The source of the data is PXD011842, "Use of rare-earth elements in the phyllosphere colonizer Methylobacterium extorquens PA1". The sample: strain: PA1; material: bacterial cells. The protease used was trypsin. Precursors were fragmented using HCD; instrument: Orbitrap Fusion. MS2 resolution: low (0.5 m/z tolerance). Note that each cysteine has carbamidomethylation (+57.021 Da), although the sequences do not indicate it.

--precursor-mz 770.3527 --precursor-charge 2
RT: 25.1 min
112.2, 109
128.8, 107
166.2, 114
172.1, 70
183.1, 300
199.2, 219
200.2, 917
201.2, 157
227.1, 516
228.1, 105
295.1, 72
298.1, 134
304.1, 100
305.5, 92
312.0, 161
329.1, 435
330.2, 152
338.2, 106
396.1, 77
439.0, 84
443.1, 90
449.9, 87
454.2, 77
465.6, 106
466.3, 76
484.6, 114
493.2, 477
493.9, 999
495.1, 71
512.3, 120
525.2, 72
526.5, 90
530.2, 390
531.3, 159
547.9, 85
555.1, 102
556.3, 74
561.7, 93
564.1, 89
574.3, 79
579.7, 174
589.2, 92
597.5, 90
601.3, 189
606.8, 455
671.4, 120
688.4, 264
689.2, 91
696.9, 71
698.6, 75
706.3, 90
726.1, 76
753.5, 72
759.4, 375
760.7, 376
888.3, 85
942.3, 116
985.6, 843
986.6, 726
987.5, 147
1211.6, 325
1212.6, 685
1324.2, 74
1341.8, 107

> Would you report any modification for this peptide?
No.

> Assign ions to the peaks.
172.1 a(2); 183.1 b(2)-NH3; 200.2 b(2); 304.1 y(2); 329.1 b(3); 493.2 y(9)++; 512.3 y(4)-H2O; 530.2 y(4); 531.3 y(4) 13C; 597.5 y(11)-H2O++; 601.3 y(5); 688.4 y(6); 689.2 y(6) 13C; 753.5 a(7); 759.4 y(7); 985.6 y(9); 1211.6 y(11)

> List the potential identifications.
AQEPEPEASAPEER (very high)

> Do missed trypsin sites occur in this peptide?
None present.

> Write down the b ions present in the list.
b2 and b3.

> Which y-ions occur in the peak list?
y2, y4, y5, y6, y7, y9 and y11.